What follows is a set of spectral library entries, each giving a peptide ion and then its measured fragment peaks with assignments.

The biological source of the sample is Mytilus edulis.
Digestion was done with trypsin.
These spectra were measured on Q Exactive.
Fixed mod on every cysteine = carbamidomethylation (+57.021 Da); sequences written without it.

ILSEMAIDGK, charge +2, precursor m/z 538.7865
963.474 (6)[y9] 850.396 (23)[y8]
785.394 (11) 638.325 (8)
634.324 (7)[y6] 503.282 (6)[y5]
494.263 (5) 475.261 (7)
432.245 (6)[y4] 419.159 (8)[int(SEMA)]
348.121 (6)[int(SEM)] 319.161 (10)[y3]
233.095 (6) 231.097 (6)
227.175 (8)[b2] 217.082 (7)[int(SE)]
205.100 (10) 204.134 (9)[y2]
203.102 (7) 201.123 (13)[int(LS)]
199.180 (29)[a2] 183.112 (11)[int(LS-H2O)]
175.118 (10) 173.128 (21)[int(LS-CO)]
159.091 (15) 157.097 (11)
147.113 (12)[y1] 136.076 (15)
130.086 (7)[y1-NH3] 130.065 (7)
129.102 (20)[y1-H2O] 120.081 (26)
110.071 (16) 104.053 (5)[immonium M]
102.055 (8)[immonium E] 101.071 (10)
87.056 (5) 86.097 (100)[immonium L/I]
84.081 (17)[immonium K-NH3] 84.045 (13)[immonium E-H2O]
Chance of being right: 99%

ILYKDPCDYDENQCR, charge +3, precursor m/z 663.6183
1472.528 (21) 1471.506 (24)[y11]
1356.486 (100)[y10] 1259.440 (15)[y9]
1099.408 (34)[y8] 1005.472 (13)[b8]
999.541 (48) 984.377 (59)[y7]
885.500 (24) 821.317 (75)[y6]
814.463 (31) 779.293 (26)
713.416 (95) 707.279 (14)
706.290 (58)[y5] 688.278 (21)[y5-H2O]
678.749 (21)[y10++] 651.203 (15)[int(PCDYD)]
633.357 (14)[b5] 577.248 (47)[y4]
520.275 (17)[int(LYKD)] 487.323 (16)
463.207 (15)[y3] 441.174 (17)
439.253 (17) 407.190 (37)[int(YKD)]
374.239 (16) 373.115 (19)[int(DPC)]
340.185 (30) 335.148 (16)[y2]
327.133 (21) 299.137 (92)
292.164 (23)[int(YK)] 275.170 (15)
272.123 (15) 258.143 (17)
227.174 (22)[b2] 227.101 (19)
199.180 (58)[a2] 175.118 (13)[y1]
Chance of being right: 99%

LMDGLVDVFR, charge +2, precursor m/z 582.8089
1052.528 (3) 1051.511 (16)[y9]
920.480 (77)[y8] 835.387 (3)
805.455 (42)[y7] 748.434 (4)[y6]
714.309 (3) 712.304 (4)
635.349 (22)[y5] 632.329 (3)
536.281 (16)[y4] 421.255 (31)[y3]
343.203 (3) 327.201 (3)
305.160 (3)[y2-NH3] 294.182 (3)
286.138 (9)[int(DGL)] 258.144 (4)
240.135 (3) 217.137 (37)[a2]
215.139 (3) 213.160 (4)[int(LV)]
201.122 (5) 185.164 (6)[int(LV-CO)]
175.119 (20)[y1] 169.133 (88)
159.091 (3) 158.092 (3)[y1-NH3]
147.112 (3) 138.055 (4)
136.075 (24) 130.086 (6)
129.102 (18) 120.081 (36)[immonium F]
110.071 (18) 104.053 (9)[immonium M]
102.055 (4) 86.097 (100)[immonium L/I]
84.081 (17) 84.045 (9)
Chance of being right: 99%

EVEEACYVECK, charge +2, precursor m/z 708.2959
1187.469 (32)[y9] 1169.440 (6)
1058.419 (21)[y8] 929.380 (38)[y7]
874.862 (6) 874.376 (6)
858.348 (41)[y6] 816.861 (6)
701.833 (7) 698.316 (32)[y5]
658.310 (6) 616.289 (7)
535.253 (32)[y4] 469.194 (7)[b4-H2O]
436.186 (33)[y3] 418.175 (35)[y3-H2O]
395.136 (5)[int(ACY)] 358.159 (5)[b3]
340.148 (16)[b3-H2O] 324.101 (7)[int(CY)]
315.172 (6) 312.118 (7)
307.143 (55)[y2] 259.092 (28)[int(EE)]
241.081 (18)[int(EE-H2O)] 232.074 (6)[int(AC)]
229.118 (33)[b2] 211.108 (29)[b2-H2O]
201.123 (100)[a2] 183.113 (53)
175.119 (16) 158.092 (5)
147.113 (21)[y1] 136.075 (29)[immonium Y]
133.043 (18)[immonium C(cam)] 130.086 (17)[y1-NH3]
129.102 (44)[y1-H2O] 120.081 (7)
110.071 (22) 102.055 (48)[a1]
Chance of being right: 99%

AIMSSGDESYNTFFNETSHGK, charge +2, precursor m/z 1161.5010
2156.852 (11) 1919.823 (13)[y17]
1833.745 (17) 1832.776 (42)[y16]
1660.713 (34)[y14] 1531.682 (66)[y13]
1497.672 (12) 1444.644 (44)[y12]
1281.580 (100)[y11] 1167.533 (61)[y10]
1153.470 (17) 1142.529 (12)
1067.494 (15) 1066.477 (74)[y9]
919.424 (93)[y8] 772.352 (62)[y7]
658.312 (45)[y6] 640.303 (10)[y6-H2O]
595.789 (10) 529.269 (50)[y5]
525.909 (8) 476.161 (14)
428.221 (16)[y4] 356.106 (8)
341.190 (35)[y3] 316.489 (7)
316.165 (10)[b3] 271.146 (10)
260.084 (10)[int(SGD)] 216.097 (7)[int(NT)]
211.144 (7) 204.133 (11)[y2]
204.086 (7) 185.128 (39)[b2]
177.888 (7) 177.156 (6)
Chance of being right: 99%